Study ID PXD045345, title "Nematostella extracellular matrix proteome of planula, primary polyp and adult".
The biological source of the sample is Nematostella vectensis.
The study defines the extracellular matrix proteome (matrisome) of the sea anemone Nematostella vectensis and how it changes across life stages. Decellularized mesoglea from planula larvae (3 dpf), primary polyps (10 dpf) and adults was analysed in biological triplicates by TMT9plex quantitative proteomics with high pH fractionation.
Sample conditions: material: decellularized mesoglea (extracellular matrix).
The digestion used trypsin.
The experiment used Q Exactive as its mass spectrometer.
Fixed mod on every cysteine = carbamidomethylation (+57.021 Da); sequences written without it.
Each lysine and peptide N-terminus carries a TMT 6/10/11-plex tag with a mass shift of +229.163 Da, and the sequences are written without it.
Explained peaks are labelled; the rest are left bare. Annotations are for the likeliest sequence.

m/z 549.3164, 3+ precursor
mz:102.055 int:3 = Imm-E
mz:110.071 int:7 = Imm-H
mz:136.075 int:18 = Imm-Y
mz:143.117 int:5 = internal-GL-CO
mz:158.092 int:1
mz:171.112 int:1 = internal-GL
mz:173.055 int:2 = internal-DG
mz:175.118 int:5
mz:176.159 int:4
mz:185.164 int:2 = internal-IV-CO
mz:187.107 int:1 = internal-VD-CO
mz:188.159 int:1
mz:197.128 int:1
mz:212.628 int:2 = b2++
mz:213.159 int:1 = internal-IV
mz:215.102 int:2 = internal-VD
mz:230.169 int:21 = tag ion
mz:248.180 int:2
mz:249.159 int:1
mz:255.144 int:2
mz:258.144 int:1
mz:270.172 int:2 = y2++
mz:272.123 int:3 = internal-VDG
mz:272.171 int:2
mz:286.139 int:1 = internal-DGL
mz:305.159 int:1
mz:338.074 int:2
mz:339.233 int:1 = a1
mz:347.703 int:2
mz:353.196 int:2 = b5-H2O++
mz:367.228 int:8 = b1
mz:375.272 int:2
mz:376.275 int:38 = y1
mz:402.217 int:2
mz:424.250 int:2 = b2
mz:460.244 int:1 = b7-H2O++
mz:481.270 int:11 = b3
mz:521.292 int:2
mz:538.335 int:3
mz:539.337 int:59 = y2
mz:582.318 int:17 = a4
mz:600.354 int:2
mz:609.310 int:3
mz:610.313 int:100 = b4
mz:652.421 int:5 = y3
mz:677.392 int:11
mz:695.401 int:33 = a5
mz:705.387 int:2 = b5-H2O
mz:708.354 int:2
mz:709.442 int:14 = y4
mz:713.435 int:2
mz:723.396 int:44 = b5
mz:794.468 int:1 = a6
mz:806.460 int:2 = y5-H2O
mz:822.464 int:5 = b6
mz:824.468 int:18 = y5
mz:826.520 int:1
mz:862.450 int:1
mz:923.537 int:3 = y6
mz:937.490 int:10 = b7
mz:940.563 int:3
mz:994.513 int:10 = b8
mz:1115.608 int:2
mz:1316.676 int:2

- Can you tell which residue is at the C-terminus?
  Lysine, K.

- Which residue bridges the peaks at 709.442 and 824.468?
  The distance between the peaks is 115.026, which fits the residue mass of aspartate (D), 115.027.

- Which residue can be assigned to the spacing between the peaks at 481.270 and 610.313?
  The match is glutamate (E): gap 129.043, residue mass 129.043.

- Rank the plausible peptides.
  HGGEIVDGLYK
Estimated probability: 99%

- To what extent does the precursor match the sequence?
  The calculated m/z comes out at 549.3153, for an error of +2.0 ppm.

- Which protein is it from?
  BTB domain-containing protein (NEMVEDRAFT_v1g26574, A7S474), residues 8 to 18.

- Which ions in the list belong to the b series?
  b1, b2, b3, b4, b5, b6, b7 and b8.